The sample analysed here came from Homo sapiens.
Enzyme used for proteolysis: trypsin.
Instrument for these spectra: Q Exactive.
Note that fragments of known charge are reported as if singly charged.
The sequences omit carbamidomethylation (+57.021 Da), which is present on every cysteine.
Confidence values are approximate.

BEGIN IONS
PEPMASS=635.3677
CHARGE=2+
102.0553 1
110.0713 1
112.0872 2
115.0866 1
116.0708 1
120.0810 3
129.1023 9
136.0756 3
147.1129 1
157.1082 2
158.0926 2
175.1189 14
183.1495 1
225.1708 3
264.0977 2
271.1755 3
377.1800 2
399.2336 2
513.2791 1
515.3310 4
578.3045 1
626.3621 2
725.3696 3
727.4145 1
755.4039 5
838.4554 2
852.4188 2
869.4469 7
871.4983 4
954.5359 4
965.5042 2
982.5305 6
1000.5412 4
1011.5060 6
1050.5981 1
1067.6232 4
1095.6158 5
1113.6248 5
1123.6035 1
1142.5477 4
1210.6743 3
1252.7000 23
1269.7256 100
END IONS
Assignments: 1269.73 [precursor], 175.12 [y1], 869.45 [b7], 982.53 [b8], 1095.62 [b9], 755.40 [b6], 1113.62 [y9], 954.54 [a8], 1067.62 [a9], 871.50 [y7], 1000.54 [y8], 515.33 [y4], 271.18 [y2-NH3], 112.09 [imm(R-NH3)], 158.09 [y1-NH3], 626.36 [b5], 157.11 [y1-H2O], 399.23 [b3], 852.42 [b7-NH3], 965.50 [b8-NH3], 102.06 [imm(E)], 513.28 [b4]
Match: RLENLENLLR (0.99)
Mods: none
Theoretical neutral mass: 1268.7201 Da
Precursor error: +0.6 ppm
Explained intensity: 71%
Order taken from the database: none